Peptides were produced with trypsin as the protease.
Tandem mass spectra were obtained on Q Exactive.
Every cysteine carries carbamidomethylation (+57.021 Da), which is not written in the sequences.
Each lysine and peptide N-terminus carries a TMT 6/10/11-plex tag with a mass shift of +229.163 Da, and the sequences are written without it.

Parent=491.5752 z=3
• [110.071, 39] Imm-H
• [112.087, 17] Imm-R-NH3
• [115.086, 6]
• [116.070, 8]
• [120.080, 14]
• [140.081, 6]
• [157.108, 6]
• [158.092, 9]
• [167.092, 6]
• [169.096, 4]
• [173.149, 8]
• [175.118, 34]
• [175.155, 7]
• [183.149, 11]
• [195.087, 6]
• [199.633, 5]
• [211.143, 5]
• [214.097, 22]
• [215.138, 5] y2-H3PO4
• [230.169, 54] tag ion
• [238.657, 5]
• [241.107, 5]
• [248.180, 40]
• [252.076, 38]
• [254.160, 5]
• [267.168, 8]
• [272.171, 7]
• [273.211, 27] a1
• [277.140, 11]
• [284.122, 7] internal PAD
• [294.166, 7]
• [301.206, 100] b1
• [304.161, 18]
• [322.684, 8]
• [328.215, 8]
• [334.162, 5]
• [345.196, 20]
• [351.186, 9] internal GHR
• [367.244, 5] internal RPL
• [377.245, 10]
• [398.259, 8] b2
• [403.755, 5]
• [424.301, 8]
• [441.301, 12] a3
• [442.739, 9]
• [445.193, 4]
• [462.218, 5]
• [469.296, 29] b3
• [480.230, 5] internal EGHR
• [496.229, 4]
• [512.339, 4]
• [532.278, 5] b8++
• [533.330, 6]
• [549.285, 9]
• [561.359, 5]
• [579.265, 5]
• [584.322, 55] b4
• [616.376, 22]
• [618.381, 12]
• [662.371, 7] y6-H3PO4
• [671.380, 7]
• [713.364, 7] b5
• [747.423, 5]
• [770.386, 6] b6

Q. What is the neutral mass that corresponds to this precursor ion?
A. 1471.704 Da, where the mass equals 3 times (m/z − 1.00728).

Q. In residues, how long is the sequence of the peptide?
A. A total of 11 residues.

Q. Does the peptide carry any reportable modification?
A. Yes, it carries phosphorylation on T11.

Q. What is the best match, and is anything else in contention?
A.
#1 APADEGHRPLT[Phospho] | 0.99

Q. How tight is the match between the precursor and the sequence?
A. Referenced to the computed m/z of 491.5747, the error is +1.0 ppm.

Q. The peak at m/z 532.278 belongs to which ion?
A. Ion: b8++. m/z: 532.278. Corresponds to the first 8 residues (APADEGHR), charge 2+.